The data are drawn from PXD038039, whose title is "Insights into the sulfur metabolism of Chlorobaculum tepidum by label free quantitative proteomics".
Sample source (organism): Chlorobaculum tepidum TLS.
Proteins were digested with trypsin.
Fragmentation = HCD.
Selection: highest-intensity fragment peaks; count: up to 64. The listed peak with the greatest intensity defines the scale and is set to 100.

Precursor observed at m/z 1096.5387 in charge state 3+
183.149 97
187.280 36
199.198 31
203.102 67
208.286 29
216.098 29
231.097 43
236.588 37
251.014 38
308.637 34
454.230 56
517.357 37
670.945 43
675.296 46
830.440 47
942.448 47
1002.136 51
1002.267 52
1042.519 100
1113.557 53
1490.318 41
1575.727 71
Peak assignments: {"1042.519": "y(9)", "1575.727": "y(14)", "203.102": "a(2)", "454.230": "y(4)", "1113.557": "y(10)", "830.440": "y(7)", "675.296": "PDALYD internal", "231.097": "b(2)", "216.098": "SQ internal"}
Candidate sequences: {"TEPIGPDALYDISQIVFGEEAPDKTFYSGK": 0.60, "something unlisted": 0.40}
Measured neutral mass: 3286.594 Da